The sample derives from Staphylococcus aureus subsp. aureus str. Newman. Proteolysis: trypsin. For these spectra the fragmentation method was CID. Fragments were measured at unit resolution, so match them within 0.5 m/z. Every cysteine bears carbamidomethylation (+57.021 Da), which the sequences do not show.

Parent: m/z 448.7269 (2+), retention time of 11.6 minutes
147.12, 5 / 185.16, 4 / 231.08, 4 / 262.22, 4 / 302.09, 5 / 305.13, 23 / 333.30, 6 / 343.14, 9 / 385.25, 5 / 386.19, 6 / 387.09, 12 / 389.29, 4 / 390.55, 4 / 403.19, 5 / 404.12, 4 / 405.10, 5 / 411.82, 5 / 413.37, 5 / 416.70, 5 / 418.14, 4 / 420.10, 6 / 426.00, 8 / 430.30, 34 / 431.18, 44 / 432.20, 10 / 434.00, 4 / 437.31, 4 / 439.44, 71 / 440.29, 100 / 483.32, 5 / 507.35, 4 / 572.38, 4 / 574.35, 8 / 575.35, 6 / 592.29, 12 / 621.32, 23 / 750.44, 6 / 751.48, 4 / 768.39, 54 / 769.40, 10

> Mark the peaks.
parent-H2O++ (439.44) | y7+ (768.39) | y3+ (305.13) | y6+ (621.32) | b5+ (592.29) | y7+ iso1 (769.40) | b5-H2O+ (574.35) | y4-NH3+ (403.19) | y1+ (147.12) | y5+ (507.35)

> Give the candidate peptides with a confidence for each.
KFNSDASK (confidence 0.99)

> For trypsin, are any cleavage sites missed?
The chain stayed uncut after K1, which makes 1.

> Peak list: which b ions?
b5.